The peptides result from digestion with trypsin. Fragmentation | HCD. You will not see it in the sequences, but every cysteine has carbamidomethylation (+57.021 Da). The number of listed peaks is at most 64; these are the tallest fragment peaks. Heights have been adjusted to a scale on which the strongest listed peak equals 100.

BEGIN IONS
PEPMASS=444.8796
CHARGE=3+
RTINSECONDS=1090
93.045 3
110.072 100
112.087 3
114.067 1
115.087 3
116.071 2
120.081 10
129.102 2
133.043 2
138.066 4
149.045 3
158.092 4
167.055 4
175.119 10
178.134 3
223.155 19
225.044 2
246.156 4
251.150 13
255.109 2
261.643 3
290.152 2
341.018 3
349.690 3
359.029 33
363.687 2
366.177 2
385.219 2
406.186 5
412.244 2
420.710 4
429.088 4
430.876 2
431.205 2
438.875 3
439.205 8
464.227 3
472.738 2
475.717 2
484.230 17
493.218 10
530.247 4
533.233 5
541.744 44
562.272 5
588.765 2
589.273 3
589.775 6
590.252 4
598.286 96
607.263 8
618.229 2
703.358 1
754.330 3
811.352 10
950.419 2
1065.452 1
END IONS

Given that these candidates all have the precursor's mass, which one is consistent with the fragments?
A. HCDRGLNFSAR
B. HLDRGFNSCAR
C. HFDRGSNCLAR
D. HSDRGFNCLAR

(B)
The counts of b and y ions that match are 3 for A, 17 for B, 3 for C and 3 for D.

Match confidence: 0.99
Fragment matches: 110.072: imm(H), 112.087: imm(R-NH3), 120.081: imm(F), 133.043: imm(C(cam)), 158.092: y1-NH3+, 175.119: y1+, 223.155: a2+, 246.156: y2+, 251.150: b2+, 261.643: b4++, 290.152: b5++, 363.687: b6++, 366.177: b3+, 385.219: internal-LDR, 406.186: y3+, 420.710: b7++, 438.875: precursor-H2O+++, 439.205: precursor-NH3+++, 464.227: b8++, 475.717: y8-NH3++, 484.230: y8++, 493.218: y4+, 533.233: y9-NH3++, 541.744: y9++, 562.272: b5-NH3+, 589.775: y10-NH3++, 598.286: y10++, 607.263: y5+, 754.330: y6+, 811.352: y7+, 950.419: y8-NH3+, 1065.452: y9-NH3+